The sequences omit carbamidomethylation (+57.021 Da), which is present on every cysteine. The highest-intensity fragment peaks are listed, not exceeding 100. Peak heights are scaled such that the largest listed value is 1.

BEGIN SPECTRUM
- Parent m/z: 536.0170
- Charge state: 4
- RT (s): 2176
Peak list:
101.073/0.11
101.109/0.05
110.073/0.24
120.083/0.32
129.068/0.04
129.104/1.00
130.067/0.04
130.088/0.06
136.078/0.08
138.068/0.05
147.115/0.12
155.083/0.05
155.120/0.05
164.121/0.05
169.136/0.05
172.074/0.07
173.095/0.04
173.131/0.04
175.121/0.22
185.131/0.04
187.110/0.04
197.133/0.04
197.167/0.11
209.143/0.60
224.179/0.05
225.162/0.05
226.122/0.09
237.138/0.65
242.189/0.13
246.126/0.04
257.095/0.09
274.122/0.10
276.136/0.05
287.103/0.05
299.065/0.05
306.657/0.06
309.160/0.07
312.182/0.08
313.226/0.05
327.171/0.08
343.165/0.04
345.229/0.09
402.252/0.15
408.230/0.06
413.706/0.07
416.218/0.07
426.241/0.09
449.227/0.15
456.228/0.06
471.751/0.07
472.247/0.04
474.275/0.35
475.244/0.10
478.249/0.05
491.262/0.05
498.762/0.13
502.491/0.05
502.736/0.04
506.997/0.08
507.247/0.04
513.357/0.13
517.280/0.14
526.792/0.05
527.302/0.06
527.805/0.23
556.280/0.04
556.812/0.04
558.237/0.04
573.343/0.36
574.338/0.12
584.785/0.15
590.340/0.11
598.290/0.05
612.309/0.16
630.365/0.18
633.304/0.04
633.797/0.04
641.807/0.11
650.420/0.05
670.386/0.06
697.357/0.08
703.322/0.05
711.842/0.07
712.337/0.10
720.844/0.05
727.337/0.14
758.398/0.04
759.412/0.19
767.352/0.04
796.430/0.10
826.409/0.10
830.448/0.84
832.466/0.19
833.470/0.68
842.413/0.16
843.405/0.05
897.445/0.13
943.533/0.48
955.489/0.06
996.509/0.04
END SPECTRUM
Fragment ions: y1 at 175.121, y2 at 312.182, y3 at 475.244, y4 at 612.309, y4^2 at 306.657, y5 at 727.337, y6 at 826.409, y6^2 at 413.706, y6^3 at 276.136, y7 at 897.445, y7^2 at 449.227, y8 at 996.509, y8^2 at 498.762, y9^2 at 556.280, y10^2 at 584.785, y11^2 at 641.807, y13^2 at 720.844, b2 at 197.133, b5 at 426.241, b8 at 758.398, y11-NH3^2 at 633.304, y13-H2O^2 at 711.842, y13-NH3^2 at 712.337, b5-H2O at 408.230, b9-NH3 at 842.413, a2 at 169.136, PGA internal at 226.122, NGD internal at 287.103, PGAT internal at 327.171, GDVA internal at 343.165, imm Q at 101.073, imm H at 110.073, imm F at 120.083, imm Y at 136.078
Candidates, best first:
- VPGATFQGTNGDVAVDHYHR [99%]
Modified residues: none
Share of listed intensity explained: 27%
Backbone bonds with an ion: 15 of 19
Taxon: Carnobacterium maltaromaticum
Stretches of unproven order: V1-P2, G3-T5, F6-Q7

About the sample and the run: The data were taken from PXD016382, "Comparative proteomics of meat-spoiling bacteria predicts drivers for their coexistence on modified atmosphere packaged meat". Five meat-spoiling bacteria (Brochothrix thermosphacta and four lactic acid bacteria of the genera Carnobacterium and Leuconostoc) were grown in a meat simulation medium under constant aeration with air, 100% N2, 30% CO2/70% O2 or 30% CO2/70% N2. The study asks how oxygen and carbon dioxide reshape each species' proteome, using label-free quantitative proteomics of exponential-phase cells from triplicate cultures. Protein cleavage by trypsin. Setup: Q Exactive HF-X, HCD.